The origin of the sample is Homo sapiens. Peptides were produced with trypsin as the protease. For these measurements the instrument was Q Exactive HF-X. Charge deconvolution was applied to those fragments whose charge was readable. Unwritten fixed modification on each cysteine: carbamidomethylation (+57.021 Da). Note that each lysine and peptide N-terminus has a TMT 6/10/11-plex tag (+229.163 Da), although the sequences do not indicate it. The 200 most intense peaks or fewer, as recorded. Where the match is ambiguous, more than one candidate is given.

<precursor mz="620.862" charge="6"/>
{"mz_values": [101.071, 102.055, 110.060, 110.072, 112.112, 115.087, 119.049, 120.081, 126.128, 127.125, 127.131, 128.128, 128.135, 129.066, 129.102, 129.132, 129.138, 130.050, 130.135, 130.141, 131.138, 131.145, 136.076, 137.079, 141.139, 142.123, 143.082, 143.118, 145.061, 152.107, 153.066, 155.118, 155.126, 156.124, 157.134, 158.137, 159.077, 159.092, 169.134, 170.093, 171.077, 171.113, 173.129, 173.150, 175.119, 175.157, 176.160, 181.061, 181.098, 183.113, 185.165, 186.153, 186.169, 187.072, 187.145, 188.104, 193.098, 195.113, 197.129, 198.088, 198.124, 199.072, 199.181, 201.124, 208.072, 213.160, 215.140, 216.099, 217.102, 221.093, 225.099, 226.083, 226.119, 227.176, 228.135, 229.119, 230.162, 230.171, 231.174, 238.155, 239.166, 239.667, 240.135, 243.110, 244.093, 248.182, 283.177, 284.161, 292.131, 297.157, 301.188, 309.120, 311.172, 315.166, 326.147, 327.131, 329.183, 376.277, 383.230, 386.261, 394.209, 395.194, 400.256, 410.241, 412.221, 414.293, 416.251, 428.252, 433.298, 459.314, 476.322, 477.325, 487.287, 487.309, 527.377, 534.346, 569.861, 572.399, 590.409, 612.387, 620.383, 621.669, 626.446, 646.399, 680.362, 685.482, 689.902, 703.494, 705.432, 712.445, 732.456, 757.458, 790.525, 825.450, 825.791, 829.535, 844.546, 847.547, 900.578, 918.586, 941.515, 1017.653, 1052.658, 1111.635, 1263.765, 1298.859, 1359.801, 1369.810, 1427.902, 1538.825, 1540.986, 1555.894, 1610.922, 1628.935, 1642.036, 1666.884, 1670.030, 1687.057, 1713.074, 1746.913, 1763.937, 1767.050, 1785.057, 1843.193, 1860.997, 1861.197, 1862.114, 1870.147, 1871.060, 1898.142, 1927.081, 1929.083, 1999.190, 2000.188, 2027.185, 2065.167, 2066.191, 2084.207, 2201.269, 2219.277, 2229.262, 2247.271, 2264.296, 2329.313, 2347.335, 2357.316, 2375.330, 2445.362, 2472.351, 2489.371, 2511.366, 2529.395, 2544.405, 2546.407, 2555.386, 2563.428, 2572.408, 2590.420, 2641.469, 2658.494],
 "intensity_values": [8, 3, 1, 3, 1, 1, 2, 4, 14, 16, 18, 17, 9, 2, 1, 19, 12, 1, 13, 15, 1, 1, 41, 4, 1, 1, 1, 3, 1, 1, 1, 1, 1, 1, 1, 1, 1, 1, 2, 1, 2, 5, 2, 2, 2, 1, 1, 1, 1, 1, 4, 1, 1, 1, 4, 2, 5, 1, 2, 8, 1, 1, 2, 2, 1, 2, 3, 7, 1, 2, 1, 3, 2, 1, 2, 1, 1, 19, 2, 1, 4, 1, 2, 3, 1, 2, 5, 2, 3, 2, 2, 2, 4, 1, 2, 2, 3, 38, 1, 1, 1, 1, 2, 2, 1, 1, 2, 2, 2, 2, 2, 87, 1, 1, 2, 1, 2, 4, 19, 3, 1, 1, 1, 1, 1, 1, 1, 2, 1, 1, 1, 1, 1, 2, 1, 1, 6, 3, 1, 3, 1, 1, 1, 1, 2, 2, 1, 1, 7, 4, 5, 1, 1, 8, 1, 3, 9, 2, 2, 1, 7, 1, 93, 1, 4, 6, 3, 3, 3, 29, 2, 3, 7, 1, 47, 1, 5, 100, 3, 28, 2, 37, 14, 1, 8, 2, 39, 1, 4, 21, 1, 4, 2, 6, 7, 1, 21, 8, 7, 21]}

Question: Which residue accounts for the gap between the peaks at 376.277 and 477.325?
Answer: Gap of 101.048 observed, consistent with residue mass 101.048 for threonine (T).

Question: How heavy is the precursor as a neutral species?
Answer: With 1.00728 as the proton mass, (m/z − 1.00728) × 6 = 3719.128 Da.

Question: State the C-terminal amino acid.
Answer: K, lysine.

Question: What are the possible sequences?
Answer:
- WAKPKELEDLEGYQNTIVAGSLITK: 99%

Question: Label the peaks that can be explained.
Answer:
101.07 → immonium Q
102.06 → immonium E
126.13 → tag reporter
127.13 → tag reporter
127.13 → tag reporter
128.13 → tag reporter
128.14 → tag reporter
129.07 → internal AG
129.13 → tag reporter
129.14 → tag reporter
130.14 → tag reporter
130.14 → tag reporter
131.14 → tag reporter
131.15 → tag reporter
136.08 → immonium Y
137.08 → immonium Y iso1
143.12 → internal VA-CO
145.06 → internal GS
159.08 → internal EG-CO
159.09 → immonium W
171.11 → internal VA
173.13 → internal SL-CO
183.11 → internal SL-H2O
185.17 → internal IV-CO
186.17 → internal IV-CO iso1
187.07 → internal EG
187.15 → internal TI-CO
188.10 → internal NT-CO
193.10 → internal GY-CO
197.13 → internal TI-H2O
198.09 → internal NT-H2O
199.18 → internal LI-CO
201.12 → internal SL
213.16 → internal IV
215.14 → internal TI
216.10 → internal NT
217.10 → internal NT iso1
221.09 → internal GY
227.18 → internal LI
228.14 → internal VAG
229.12 → internal DL
230.16 → y2-H2O^2
230.17 → whole tag
231.17 → whole tag iso1
239.17 → y2^2
239.67 → y2^2 iso1
243.11 → internal QN
292.13 → internal YQ
311.17 → internal NTI-H2O
315.17 → internal VAGS
329.18 → internal NTI
376.28 → y1
416.25 → b1
428.25 → internal NTIV
459.31 → y2-H2O
477.33 → y2
487.29 → b2
487.31 → internal KE
572.40 → y3-H2O
590.41 → y3
685.48 → y4-H2O
703.49 → y4
790.53 → y5
829.54 → y6-H2O
844.55 → b3
847.55 → y6
900.58 → y7-H2O
918.59 → y7
941.52 → internal PKELED
1017.65 → y8
1298.86 → b5
1427.90 → b6
1540.99 → b7
1642.04 → a8
1670.03 → b8
1767.05 → b9-H2O
1785.06 → b9
1870.15 → a10
1898.14 → b10
1999.19 → a11
2000.19 → a11 iso1
2027.19 → b11
2066.19 → b12-H2O
2084.21 → b12
2219.28 → a13
2229.26 → b13-H2O
2247.27 → b13
2347.34 → a14
2357.32 → b14-H2O
2375.33 → b14
2472.35 → b15-NH3
2489.37 → b15
2572.41 → b16-H2O
2590.42 → b16